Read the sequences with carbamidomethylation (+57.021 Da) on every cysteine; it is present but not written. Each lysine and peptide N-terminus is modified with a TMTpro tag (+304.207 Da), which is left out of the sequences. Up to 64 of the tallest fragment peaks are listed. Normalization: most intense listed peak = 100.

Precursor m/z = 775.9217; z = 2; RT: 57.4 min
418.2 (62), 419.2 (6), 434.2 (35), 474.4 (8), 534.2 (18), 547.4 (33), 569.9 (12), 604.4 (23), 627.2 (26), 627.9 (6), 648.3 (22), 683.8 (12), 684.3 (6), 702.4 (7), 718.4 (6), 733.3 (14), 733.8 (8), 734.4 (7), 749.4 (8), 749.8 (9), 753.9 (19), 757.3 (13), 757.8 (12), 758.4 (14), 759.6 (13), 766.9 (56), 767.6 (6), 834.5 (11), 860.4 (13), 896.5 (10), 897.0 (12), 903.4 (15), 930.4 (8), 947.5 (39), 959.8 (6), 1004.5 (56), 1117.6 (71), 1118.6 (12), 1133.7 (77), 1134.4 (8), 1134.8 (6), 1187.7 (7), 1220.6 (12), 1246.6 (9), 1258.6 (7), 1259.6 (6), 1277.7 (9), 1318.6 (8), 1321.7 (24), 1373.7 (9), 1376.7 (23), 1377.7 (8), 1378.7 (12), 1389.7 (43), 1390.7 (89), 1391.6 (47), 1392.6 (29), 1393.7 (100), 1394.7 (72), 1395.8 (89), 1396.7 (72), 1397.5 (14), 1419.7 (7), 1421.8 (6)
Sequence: ELTEGIGESGVR
Conf.: 99%
Next best: n/a
Mods: only the fixed ones
Molecular formula: C59[13C]7H112N16[15N]2O24
Theoretical neutral mass: 1549.8272 Da
Precursor mass error: +1.0 ppm
Backbone bonds with an ion: 9 of 11
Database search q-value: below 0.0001
Protein match: Putative phosphotriesterase-family protein (KY5_0854, A0A291Q2N7)
Observed mass: 1549.829 Da
Order not shown by the fragments: E4-G5, G7-E8
Annotation: 418.2 (y4) | 419.2 (y4 13C) | 434.2 (b1) | 547.4 (b2) | 604.4 (y6) | 648.3 (b3) | 749.4 (a4) | 766.9 (prec-18^2+) | 834.5 (b5) | 903.4 (y9) | 947.5 (b6) | 1004.5 (y10) | 1117.6 (y11) | 1118.6 (y11 13C) | 1133.7 (b8) | 1220.6 (b9) | 1277.7 (b10) | 1376.7 (b11) | 1377.7 (b11 13C)

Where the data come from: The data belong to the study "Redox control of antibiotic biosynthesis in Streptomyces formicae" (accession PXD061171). The specimen is from Streptomyces formicae. The enzyme used for digestion was trypsin. The measurements used Orbitrap Eclipse as the mass spectrometer and CID for fragmentation. Fragment masses are of low resolution, good to about 0.5 m/z.